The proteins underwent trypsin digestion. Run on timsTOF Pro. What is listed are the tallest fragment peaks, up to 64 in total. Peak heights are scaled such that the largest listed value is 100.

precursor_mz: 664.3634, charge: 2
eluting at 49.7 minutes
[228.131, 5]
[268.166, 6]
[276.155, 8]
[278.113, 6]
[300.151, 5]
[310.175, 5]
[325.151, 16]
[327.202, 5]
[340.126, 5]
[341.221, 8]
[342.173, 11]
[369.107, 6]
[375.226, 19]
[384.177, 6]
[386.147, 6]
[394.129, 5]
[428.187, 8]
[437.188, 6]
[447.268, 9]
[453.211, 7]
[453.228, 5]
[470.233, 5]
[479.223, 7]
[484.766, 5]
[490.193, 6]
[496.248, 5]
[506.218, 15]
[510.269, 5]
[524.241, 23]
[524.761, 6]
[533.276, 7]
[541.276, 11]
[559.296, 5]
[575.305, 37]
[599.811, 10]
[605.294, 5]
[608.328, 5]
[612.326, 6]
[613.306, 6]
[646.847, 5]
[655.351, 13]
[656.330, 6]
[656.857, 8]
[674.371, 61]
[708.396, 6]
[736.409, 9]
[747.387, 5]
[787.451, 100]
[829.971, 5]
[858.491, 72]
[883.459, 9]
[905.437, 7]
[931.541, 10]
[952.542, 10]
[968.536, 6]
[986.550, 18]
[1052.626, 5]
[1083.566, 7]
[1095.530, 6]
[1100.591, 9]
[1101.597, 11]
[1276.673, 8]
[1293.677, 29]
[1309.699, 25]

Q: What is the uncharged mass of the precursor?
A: 1326.712 Da, found by subtracting 1.00728 from the m/z and multiplying the difference by 2.

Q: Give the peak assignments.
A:
276.155  y2
375.226  y3
575.305  y5
674.371  y6
787.451  y7
858.491  y8
986.550  y9
1100.591  y10
228.131  b2
342.173  b3
470.233  b4
541.276  b5
968.536  y9-18
484.766  y9-18^2+
1083.566  y10-17
325.151  b3-17
453.211  b4-17
524.241  b5-17
736.409  b7-17
655.351  parent-18^2+
428.187  int. NNQA
1101.597  y10 isotope

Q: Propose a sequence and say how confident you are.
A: LNNQAIVEAVEK
Match probability: 99%

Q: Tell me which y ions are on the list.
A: y2, y3, y5, y6, y7, y8, y9 and y10.